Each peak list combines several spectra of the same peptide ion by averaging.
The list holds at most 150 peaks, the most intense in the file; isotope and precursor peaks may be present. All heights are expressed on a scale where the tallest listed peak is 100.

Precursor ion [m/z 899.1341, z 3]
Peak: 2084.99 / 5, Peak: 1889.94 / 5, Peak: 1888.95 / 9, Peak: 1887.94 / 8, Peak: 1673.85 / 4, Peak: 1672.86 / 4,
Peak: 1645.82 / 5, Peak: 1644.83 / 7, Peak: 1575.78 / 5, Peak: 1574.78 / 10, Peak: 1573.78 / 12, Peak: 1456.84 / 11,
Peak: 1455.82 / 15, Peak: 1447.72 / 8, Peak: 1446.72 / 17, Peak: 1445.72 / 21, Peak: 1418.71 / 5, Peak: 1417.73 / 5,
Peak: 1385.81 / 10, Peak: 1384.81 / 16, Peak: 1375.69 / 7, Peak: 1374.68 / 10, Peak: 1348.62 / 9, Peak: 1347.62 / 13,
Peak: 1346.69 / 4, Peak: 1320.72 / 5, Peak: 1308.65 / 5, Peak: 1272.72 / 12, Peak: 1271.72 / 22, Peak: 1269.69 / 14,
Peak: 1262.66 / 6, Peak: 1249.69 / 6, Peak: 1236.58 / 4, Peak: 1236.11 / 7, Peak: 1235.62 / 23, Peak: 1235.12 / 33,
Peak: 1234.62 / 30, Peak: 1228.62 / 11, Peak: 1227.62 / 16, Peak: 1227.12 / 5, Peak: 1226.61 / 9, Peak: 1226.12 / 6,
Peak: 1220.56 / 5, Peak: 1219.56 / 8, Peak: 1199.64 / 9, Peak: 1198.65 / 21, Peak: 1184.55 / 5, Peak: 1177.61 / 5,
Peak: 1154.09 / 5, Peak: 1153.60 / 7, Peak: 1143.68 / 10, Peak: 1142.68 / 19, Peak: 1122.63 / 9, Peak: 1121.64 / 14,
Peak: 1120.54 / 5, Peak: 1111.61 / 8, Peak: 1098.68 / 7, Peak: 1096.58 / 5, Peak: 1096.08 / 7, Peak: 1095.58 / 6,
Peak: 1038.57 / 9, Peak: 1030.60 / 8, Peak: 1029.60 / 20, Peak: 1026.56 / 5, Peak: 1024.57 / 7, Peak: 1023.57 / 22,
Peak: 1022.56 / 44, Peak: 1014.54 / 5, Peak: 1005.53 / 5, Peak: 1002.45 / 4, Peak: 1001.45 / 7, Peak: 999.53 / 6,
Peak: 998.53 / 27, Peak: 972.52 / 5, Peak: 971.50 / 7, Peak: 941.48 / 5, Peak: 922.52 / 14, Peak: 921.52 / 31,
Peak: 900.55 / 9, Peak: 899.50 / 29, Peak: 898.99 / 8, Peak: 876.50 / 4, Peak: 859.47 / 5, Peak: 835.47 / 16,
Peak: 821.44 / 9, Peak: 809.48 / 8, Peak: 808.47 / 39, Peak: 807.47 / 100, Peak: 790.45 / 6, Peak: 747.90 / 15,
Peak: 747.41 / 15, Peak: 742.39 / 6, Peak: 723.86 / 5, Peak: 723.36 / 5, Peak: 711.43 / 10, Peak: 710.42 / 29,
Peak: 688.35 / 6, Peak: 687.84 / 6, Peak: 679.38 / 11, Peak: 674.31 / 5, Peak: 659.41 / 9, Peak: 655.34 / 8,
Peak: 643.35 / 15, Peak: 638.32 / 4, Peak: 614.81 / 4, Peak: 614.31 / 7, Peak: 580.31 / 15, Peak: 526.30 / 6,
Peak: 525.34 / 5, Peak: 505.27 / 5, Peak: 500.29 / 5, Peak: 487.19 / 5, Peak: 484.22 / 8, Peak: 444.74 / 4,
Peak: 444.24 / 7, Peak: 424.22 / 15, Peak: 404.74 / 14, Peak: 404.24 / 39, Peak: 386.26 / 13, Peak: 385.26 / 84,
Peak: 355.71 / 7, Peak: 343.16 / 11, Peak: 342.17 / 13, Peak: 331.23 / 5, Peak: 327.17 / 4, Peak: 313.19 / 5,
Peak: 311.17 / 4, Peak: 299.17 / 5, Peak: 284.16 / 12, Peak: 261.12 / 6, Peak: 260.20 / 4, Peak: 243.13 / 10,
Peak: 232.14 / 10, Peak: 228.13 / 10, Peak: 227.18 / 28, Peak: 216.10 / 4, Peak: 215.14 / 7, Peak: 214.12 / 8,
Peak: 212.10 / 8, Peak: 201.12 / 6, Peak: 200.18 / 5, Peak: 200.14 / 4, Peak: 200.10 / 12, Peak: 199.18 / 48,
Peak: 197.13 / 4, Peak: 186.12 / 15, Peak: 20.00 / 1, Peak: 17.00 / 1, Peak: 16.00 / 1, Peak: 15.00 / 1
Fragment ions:
- y3 +PLR, 385.26
- y4 +D, 500.29
- y6 +PI, 710.42
- y6++, 355.71
- y7 +P, 807.47
- y7++, 404.24
- y8 +N, 921.52
- y9 +T, 1022.56
- y10 +V, 1121.64
- y17++, 1014.54
- b2 +II, 227.18
- b4 +YD, 505.27
- b7 +YFR, 971.50
- b9 +QQ, 1227.62
- b9++, 614.31
- b10 +F, 1374.68
- b10++, 687.84
- b11 +A, 1445.72
- b11++, 723.36
- y7-NH3, 790.45
- y9-NH3, 1005.53
- y20-H2O++, 1226.12
- a2, 199.18
- a10, 1346.69
- a11, 1417.73
- int. VT, 201.12
- int. NP, 212.10
- int. TN, 216.10
- a2 isotope, 200.18
- y3 isotope, 386.26
- y7++ isotope, 404.74
- b9++ isotope, 614.81
- b10++ isotope, 688.35
- y6 isotope, 711.43
- b11++ isotope, 723.86
- y7 isotope, 808.47
- y7 2nd isotope, 809.48
- y8 isotope, 922.52
- b7 isotope, 972.52
- y9 isotope, 1023.57
- y9 2nd isotope, 1024.57
- y10 isotope, 1122.63
- y20-H2O++ isotope, 1226.61
- y20-H2O++ 2nd isotope, 1227.12
- b9 isotope, 1228.62
- b10 isotope, 1375.69
- a11 isotope, 1418.71
- b11 isotope, 1446.72
- b11 2nd isotope, 1447.72
Best candidate: IIYDYFRQQFAQ(+0.98)VTNPPIDPLR
Confidence: probable, 95%
Modifications: deamidation on Q12
Elemental formula: C126H187N31O35
Calculated mass: 2694.3806 Da
Intensity explained: 46%
Bonds covered: 14 of 21
Taxon: Escherichia coli
Residues whose order the peaks leave open: Y3-D4, F6-R7, P17-I18, P20-R22

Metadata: This one is from Escherichia coli. Fragmentation was done with HCD.